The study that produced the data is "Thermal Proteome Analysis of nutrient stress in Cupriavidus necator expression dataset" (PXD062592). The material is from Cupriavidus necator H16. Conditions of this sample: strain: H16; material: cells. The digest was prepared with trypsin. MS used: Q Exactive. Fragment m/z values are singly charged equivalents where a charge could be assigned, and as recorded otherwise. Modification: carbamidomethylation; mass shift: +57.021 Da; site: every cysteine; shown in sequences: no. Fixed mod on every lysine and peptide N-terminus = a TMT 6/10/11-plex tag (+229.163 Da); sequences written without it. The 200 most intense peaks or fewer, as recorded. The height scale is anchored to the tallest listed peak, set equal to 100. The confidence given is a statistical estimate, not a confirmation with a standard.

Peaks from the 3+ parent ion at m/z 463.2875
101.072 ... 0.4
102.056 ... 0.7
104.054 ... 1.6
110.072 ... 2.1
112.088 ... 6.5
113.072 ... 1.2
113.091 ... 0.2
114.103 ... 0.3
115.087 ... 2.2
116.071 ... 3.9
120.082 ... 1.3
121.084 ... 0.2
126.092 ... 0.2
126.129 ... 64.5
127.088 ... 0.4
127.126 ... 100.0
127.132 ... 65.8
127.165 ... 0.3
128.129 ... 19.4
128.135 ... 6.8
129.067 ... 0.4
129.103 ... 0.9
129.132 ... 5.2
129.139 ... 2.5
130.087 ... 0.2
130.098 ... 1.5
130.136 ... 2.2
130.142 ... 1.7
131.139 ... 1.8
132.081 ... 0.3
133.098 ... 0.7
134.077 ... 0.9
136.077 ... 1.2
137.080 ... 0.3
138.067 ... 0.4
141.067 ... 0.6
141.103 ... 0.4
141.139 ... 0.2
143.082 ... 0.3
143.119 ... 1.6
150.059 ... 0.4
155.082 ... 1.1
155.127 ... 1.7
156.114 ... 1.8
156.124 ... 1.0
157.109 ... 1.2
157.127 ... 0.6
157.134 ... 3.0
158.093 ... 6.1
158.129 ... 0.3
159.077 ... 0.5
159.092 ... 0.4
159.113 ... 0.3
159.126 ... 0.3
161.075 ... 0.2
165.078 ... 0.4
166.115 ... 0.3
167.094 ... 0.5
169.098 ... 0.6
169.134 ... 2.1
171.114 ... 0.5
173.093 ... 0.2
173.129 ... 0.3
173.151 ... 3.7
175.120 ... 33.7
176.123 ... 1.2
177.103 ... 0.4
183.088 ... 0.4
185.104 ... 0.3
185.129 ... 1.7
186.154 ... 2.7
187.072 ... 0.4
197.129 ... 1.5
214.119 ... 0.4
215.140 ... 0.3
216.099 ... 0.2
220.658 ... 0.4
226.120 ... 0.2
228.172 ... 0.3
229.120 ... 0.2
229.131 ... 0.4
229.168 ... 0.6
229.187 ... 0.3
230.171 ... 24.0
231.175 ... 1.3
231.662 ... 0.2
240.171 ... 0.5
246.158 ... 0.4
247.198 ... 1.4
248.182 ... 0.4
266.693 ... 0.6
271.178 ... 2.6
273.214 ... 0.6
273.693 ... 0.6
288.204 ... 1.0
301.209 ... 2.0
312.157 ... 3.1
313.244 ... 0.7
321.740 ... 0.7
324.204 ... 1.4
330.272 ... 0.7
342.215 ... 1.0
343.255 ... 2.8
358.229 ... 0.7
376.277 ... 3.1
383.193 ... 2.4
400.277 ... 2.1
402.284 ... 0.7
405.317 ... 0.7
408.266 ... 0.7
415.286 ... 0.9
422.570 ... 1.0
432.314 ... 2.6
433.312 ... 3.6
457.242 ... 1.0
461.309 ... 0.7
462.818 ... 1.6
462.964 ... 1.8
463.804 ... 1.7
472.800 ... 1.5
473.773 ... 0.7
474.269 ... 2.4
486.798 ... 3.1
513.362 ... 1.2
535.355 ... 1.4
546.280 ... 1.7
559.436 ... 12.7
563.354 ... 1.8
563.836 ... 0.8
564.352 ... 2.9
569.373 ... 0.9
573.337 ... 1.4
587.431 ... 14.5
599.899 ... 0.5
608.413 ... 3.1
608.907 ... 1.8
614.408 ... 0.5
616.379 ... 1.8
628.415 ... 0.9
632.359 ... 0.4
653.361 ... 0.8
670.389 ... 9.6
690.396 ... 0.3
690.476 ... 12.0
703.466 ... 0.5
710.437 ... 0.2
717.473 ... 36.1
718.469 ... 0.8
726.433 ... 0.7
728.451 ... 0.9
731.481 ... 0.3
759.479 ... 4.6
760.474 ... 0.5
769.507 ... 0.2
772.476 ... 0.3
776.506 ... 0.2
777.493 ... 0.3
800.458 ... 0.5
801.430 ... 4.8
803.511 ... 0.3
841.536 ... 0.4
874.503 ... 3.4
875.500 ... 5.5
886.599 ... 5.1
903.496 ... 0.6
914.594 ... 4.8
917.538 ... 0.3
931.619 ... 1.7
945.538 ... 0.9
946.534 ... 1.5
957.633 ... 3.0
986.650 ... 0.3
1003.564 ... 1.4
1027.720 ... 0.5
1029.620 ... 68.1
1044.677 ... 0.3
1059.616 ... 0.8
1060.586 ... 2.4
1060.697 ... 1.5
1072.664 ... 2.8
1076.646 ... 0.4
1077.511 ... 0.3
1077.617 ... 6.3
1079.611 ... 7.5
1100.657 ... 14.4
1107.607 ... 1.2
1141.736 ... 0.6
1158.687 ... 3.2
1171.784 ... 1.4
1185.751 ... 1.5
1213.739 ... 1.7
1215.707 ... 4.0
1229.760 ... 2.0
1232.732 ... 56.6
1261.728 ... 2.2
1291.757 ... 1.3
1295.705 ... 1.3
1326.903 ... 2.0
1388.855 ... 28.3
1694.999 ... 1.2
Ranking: {"KMPVDAIR": "99%"}
Modifications: only the fixed ones | Chemical formula: C56[13C]8H112N14[15N]2O15S | Monoisotopic mass: 1386.8423 Da | Bond coverage: 7 of 7 | Species: Cupriavidus necator | Precursor neutral mass: 1386.841 Da | Stretches of unproven order: none
Peaks accounted for: reporter = 127.126; b5+ = 1029.620; reporter = 127.132; reporter = 126.129; y1+ = 175.120; intact tag = 230.171; reporter = 128.129; b1+ = 587.431; b6+ = 1100.657; a1+ = 559.436; a2+ = 690.476; y6+ = 670.389; reporter = 128.135; R-NH3 immonium = 112.088; y1-NH3+ = 158.093; reporter = 129.132; a4+ = 886.599; b4+ = 914.594; y7+ = 801.430; int PVD = 312.157; a6+ = 1072.664; y2-NH3+ = 271.178; reporter = 129.139; int PVDA = 383.193; y4+ = 474.269; reporter = 130.136; reporter = 131.139; reporter = 130.142; b7+ = 1213.739; M immonium = 104.054; a7+ = 1185.751; y5+ = 573.337; intact tag isotope = 231.175; y1+ isotope = 176.123; y1-H2O+ = 157.109; y3-NH3+ = 342.215; y2+ = 288.204; y4-NH3+ = 457.242; y6-NH3+ = 653.361; b3++ = 408.266; R-NH3 immonium isotope = 113.091